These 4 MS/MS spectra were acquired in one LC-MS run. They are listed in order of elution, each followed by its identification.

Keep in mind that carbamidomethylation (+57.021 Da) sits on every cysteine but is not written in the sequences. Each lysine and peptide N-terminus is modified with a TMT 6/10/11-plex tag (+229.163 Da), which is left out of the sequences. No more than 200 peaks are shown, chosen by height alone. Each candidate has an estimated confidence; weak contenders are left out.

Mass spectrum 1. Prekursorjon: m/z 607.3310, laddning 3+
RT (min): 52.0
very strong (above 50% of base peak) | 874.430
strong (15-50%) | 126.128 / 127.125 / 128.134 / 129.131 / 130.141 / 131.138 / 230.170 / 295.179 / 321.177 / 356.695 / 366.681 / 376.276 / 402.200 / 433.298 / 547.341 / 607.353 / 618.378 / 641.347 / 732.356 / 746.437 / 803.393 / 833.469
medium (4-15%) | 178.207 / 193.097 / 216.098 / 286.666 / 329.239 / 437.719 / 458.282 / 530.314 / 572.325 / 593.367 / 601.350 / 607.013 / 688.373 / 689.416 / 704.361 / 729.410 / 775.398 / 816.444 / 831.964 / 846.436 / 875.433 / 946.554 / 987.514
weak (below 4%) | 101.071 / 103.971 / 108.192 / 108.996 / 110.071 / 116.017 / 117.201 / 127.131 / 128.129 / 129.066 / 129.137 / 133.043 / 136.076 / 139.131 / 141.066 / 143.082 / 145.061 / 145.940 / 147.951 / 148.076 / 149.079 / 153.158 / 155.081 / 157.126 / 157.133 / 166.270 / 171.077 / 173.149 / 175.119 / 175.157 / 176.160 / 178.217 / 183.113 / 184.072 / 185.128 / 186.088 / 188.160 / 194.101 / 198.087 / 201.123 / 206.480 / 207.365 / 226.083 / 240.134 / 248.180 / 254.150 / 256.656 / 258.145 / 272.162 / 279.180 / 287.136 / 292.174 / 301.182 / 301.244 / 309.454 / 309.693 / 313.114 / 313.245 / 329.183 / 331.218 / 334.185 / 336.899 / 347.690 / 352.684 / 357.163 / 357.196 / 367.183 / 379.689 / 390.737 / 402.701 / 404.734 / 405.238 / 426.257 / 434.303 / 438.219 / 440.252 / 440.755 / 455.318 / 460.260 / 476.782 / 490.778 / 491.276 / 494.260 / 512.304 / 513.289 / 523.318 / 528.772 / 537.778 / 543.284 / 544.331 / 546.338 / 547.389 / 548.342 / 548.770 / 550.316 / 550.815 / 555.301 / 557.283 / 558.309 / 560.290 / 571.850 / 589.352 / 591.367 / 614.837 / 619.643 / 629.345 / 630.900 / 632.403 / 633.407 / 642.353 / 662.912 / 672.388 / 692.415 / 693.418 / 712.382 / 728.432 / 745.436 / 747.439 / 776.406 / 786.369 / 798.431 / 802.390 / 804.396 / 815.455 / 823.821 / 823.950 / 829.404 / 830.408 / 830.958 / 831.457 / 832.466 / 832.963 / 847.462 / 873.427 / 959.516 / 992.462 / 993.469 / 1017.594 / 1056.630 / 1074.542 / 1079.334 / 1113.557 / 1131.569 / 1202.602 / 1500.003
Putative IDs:
* VENCAALSGAANGK 0.99
Precursor error: +2.6 ppm | Intensity explained: 64% | Protein: C-type lectin domain family 3 member B (CLEC3B, A0ABI8ARZ4) | Location: 207-220
Peak labels:
- 376.276: y1
- 433.298: y2
- 547.341: y3
- 618.378: y4
- 309.693: y4++
- 689.416: y5
- 746.437: y6
- 833.469: y7
- 946.554: y8
- 1017.594: y9
- 329.239: b1
- 458.282: b2
- 572.325: b3
- 732.356: b4
- 803.393: b5
- 874.430: b6
- 987.514: b7
- 1074.542: b8
- 1131.569: b9
- 1202.602: b10
- 530.314: y3-NH3
- 601.350: y4-NH3
- 301.182: y4-NH3++
- 672.388: y5-NH3
- 729.410: y6-NH3
- 815.455: y7-H2O
- 816.444: y7-NH3
- 555.301: b3-NH3
- 786.369: b5-NH3
- 1113.557: b9-H2O
- 301.244: a1
- 544.331: a3
- 704.361: a4
- 775.398: a5
- 846.436: a6
- 959.516: a7
- 101.071: internal GA-CO
- 129.066: internal GA
- 143.082: internal AA
- 145.061: internal SG
- 157.133: internal AL-CO
- 183.113: internal LS-H2O
- 185.128: internal AL
- 186.088: internal AN
- 198.087: internal SGA-H2O
- 201.123: internal LS
- 216.098: internal SGA
- 240.134: internal LSG-H2O
- 254.150: internal ALS-H2O
- 258.145: internal LSG
- 272.162: internal ALS
- 287.136: internal SGAA
- 329.183: internal ALSG
- 133.043: imm. C(cam)
- 230.170: tag ion
- 126.128: reporter
- 127.125: reporter
- 127.131: reporter
- 128.129: reporter
- 128.134: reporter
- 129.131: reporter
- 129.137: reporter
- 130.141: reporter
- 131.138: reporter
- 434.303: y2 isotope
- 548.342: y3 isotope
- 747.439: y6 isotope
- 776.406: a5 isotope
- 804.396: b5 isotope
- 875.433: b6 isotope

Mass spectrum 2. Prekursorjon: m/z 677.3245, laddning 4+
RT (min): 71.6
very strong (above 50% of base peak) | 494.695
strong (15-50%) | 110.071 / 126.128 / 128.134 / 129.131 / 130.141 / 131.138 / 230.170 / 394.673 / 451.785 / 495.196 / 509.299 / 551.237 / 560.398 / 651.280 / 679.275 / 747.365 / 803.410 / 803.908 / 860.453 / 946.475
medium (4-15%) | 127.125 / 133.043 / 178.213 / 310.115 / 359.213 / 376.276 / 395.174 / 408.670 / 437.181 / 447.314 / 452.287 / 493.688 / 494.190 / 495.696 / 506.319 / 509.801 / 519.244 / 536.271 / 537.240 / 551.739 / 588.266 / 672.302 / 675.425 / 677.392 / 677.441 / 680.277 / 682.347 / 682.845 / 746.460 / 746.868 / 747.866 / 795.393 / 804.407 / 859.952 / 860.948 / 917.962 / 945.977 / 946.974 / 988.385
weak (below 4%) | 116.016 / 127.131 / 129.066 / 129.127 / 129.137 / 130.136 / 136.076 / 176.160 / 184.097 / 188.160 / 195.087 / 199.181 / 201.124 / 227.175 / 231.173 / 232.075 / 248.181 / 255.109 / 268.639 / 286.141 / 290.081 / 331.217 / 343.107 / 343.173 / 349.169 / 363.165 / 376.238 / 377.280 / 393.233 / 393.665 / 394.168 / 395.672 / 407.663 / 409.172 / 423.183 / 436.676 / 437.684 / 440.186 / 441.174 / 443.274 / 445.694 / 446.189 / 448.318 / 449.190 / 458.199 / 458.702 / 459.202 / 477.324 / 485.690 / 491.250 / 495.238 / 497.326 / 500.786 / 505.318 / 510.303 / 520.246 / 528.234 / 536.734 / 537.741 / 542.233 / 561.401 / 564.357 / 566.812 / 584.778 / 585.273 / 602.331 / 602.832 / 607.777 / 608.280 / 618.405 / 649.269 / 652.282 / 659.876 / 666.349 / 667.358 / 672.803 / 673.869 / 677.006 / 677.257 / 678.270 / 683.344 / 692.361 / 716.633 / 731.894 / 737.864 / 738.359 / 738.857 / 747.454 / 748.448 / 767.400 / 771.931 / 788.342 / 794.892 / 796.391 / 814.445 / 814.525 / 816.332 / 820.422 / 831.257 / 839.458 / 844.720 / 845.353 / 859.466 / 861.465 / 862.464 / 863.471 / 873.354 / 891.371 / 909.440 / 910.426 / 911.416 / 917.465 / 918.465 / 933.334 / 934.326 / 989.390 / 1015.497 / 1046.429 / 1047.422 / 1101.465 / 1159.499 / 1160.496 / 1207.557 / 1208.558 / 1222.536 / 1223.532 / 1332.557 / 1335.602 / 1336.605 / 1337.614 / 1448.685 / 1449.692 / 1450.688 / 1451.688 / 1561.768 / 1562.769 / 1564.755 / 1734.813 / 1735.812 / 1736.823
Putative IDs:
* ECCHGDLLECADDRADLAK 0.99
Precursor error: +2.8 ppm | Intensity explained: 70%
Peak labels:
- 376.276: y1
- 447.314: y2
- 560.398: y3
- 675.425: y4
- 746.460: y5
- 451.785: y6++
- 509.299: y7++
- 566.812: y8++
- 602.331: y9++
- 682.347: y10++
- 746.868: y11++
- 803.410: y12++
- 859.952: y13++
- 917.465: y14++
- 945.977: y15++
- 359.213: b1
- 519.244: b2
- 679.275: b3
- 816.332: b4
- 408.670: b4++
- 873.354: b5
- 437.181: b5++
- 988.385: b6
- 494.695: b6++
- 1101.465: b7
- 551.237: b7++
- 607.777: b8++
- 672.302: b9++
- 845.353: b12++
- 443.274: y6-NH3++
- 500.786: y7-NH3++
- 737.864: y11-H2O++
- 738.359: y11-NH3++
- 794.892: y12-NH3++
- 485.690: b6-H2O++
- 542.233: b7-H2O++
- 331.217: a1
- 491.250: a2
- 651.280: a3
- 788.342: a4
- 195.087: internal HG
- 199.181: internal LL-CO
- 227.175: internal LL
- 232.075: internal CA
- 286.141: internal GDL
- 290.081: internal EC
- 310.115: internal HGD
- 343.173: internal DRA
- 458.199: internal ADDR
- 110.071: imm. H
- 133.043: imm. C(cam)
- 230.170: tag ion
- 126.128: reporter
- 127.125: reporter
- 127.131: reporter
- 128.134: reporter
- 129.127: reporter
- 129.131: reporter
- 129.137: reporter
- 130.136: reporter
- 130.141: reporter
- 131.138: reporter
- 231.173: tag ion isotope
- 377.280: y1 isotope
- 409.172: b4++ isotope
- 437.684: b5++ isotope
- 448.318: y2 isotope
- 452.287: y6++ isotope
- 459.202: internal ADDR isotope
- 495.196: b6++ isotope
- 495.696: b6++ 2nd isotope
- 509.801: y7++ isotope
- 510.303: y7++ 2nd isotope
- 520.246: b2 isotope
- 551.739: b7++ isotope
- 561.401: y3 isotope
- 602.832: y9++ isotope
- 608.280: b8++ isotope
- 652.282: a3 isotope
- 672.803: b9++ isotope
- 680.277: b3 isotope
- 682.845: y10++ isotope
- 683.344: y10++ 2nd isotope
- 738.857: y11-NH3++ isotope
- 747.365: y11++ isotope
- 747.866: y11++ 2nd isotope
- 803.908: y12++ isotope
- 804.407: y12++ 2nd isotope
- 860.453: y13++ isotope
- 860.948: y13++ 2nd isotope
- 989.390: b6 isotope

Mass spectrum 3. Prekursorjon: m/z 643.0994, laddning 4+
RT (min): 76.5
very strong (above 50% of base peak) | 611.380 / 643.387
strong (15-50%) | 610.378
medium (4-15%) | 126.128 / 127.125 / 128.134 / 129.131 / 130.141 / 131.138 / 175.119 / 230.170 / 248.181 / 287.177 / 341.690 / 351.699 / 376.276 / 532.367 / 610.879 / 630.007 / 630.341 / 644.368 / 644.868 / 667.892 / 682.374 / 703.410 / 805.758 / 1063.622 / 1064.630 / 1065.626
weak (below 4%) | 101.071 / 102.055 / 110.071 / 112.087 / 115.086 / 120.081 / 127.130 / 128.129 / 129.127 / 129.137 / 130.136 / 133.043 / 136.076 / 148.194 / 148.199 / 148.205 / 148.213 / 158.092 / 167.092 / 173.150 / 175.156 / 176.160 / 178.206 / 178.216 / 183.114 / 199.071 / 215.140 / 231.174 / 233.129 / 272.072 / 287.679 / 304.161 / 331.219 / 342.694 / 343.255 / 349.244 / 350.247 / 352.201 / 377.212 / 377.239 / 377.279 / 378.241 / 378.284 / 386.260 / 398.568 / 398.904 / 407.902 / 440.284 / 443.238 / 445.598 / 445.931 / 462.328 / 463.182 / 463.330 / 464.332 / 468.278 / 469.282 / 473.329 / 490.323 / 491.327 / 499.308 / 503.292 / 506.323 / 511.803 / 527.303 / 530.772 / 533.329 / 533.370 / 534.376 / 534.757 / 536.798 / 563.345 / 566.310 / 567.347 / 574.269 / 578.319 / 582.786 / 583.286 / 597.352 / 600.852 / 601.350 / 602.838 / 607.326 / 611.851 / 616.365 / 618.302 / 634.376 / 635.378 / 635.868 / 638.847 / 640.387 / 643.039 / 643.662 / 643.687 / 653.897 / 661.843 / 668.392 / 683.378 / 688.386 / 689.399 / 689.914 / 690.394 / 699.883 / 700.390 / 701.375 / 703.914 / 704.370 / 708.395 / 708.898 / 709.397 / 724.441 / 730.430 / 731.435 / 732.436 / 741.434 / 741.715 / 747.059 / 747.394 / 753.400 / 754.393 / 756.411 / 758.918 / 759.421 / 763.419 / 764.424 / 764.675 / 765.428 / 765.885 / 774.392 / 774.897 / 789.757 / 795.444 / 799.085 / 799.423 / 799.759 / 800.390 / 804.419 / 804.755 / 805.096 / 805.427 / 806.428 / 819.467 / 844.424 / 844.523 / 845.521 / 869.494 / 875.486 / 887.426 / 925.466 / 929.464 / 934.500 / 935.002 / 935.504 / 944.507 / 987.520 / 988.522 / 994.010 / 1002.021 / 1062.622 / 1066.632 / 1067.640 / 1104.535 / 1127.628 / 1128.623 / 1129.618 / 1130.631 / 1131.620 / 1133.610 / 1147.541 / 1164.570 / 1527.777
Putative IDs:
* THVDALRAQLAPYSDELRER 0.99
Precursor error: +2.9 ppm | Intensity explained: 34% | Protein: Apolipoprotein A-I (APOA1, A0ABI7YH13) | Location: 227-246
Peak labels:
- 175.119: y1
- 304.161: y2
- 287.177: y4++
- 351.699: y5++
- 1164.570: y9
- 582.786: y9++
- 618.302: y10++
- 774.392: y13++
- 944.507: y16++
- 630.007: y16+++
- 1002.021: y17++
- 701.375: y18+++
- 747.059: y19+++
- 331.219: b1
- 468.278: b2
- 567.347: b3
- 682.374: b4
- 341.690: b4++
- 377.212: b5++
- 511.803: b7++
- 407.902: b9+++
- 667.892: b10++
- 445.598: b10+++
- 703.410: b11++
- 934.500: b15++
- 1133.610: b18++
- 799.085: b19+++
- 158.092: y1-NH3
- 443.238: y3-NH3
- 800.390: y6-NH3
- 887.426: y7-NH3
- 1147.541: y9-NH3
- 574.269: y9-NH3++
- 765.885: y13-NH3++
- 503.292: b7-NH3++
- 602.838: b9-NH3++
- 440.284: a2
- 638.847: parent-NH3++++
- 463.182: internal PYSD
- 101.071: imm. Q
- 102.055: imm. E
- 110.071: imm. H
- 112.087: imm. R-NH3
- 136.076: imm. Y
- 230.170: tag ion
- 126.128: reporter
- 127.125: reporter
- 127.130: reporter
- 128.129: reporter
- 128.134: reporter
- 129.127: reporter
- 129.131: reporter
- 129.137: reporter
- 130.136: reporter
- 130.141: reporter
- 131.138: reporter
- 231.174: tag ion isotope
- 287.679: y4++ isotope
- 352.201: y5++ isotope
- 445.931: b10+++ isotope
- 469.282: b2 isotope
- 583.286: y9++ isotope
- 630.341: y16+++ isotope
- 668.392: b10++ isotope
- 683.378: b4 isotope
- 703.914: b11++ isotope
- 747.394: y19+++ isotope
- 774.897: y13++ isotope
- 799.423: b19+++ isotope
- 799.759: b19+++ 2nd isotope
- 935.002: b15++ isotope
- 935.504: b15++ 2nd isotope

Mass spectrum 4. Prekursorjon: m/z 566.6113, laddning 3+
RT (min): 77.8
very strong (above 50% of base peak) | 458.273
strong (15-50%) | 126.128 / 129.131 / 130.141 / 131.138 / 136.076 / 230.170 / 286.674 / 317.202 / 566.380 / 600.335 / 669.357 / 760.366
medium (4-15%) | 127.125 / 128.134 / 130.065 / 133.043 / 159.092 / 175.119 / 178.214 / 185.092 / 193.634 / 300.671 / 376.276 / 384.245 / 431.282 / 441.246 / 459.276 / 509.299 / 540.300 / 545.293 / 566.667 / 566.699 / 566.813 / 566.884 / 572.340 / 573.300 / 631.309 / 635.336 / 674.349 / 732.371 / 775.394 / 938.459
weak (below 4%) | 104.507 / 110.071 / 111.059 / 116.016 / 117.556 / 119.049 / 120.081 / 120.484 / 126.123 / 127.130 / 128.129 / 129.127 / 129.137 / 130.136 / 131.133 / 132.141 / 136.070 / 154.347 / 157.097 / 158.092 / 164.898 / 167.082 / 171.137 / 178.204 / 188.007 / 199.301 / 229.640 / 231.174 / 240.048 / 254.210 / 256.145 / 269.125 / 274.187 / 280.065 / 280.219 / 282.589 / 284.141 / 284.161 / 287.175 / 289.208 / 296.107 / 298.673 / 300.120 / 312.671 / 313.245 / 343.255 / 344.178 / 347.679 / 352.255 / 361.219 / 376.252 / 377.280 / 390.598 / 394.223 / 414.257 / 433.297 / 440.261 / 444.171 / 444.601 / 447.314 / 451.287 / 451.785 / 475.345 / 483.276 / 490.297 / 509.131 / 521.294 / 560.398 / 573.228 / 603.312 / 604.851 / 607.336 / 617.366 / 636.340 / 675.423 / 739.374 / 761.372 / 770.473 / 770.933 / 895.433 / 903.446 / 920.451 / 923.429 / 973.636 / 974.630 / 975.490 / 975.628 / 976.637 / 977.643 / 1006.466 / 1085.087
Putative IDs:
* SPWCYTTDPSVR 0.99
Precursor error: +2.3 ppm | Intensity explained: 60% | Protein: Plasminogen (PLG, A0ABI7ZLQ3) | Location: 436-447
Peak labels:
- 175.119: y1
- 274.187: y2
- 361.219: y3
- 458.273: y4
- 229.640: y4++
- 573.300: y5
- 674.349: y6
- 775.394: y7
- 938.459: y8
- 317.202: b1
- 414.257: b2
- 600.335: b3
- 760.366: b4
- 923.429: b5
- 158.092: y1-NH3
- 440.261: y4-H2O
- 441.246: y4-NH3
- 920.451: y8-H2O
- 1006.466: b6-H2O
- 289.208: a1
- 572.340: a3
- 732.371: a4
- 895.433: a5
- 157.097: internal PS-CO
- 167.082: internal PS-H2O
- 185.092: internal PS
- 256.145: internal PW-CO
- 284.141: internal PW
- 284.161: internal PSV
- 300.120: internal DPS
- 444.171: internal PWC
- 133.043: imm. C(cam)
- 136.076: imm. Y
- 159.092: imm. W
- 230.170: tag ion
- 126.123: reporter
- 126.128: reporter
- 127.125: reporter
- 127.130: reporter
- 128.129: reporter
- 128.134: reporter
- 129.127: reporter
- 129.131: reporter
- 129.137: reporter
- 130.136: reporter
- 130.141: reporter
- 131.133: reporter
- 131.138: reporter
- 132.141: reporter isotope
- 231.174: tag ion isotope
- 459.276: y4 isotope
- 761.372: b4 isotope

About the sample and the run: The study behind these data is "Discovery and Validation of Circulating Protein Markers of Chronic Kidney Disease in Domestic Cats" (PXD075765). This sample is of Felis catus origin. Cleaved with trypsin. The peptides were measured on Orbitrap Fusion Lumos.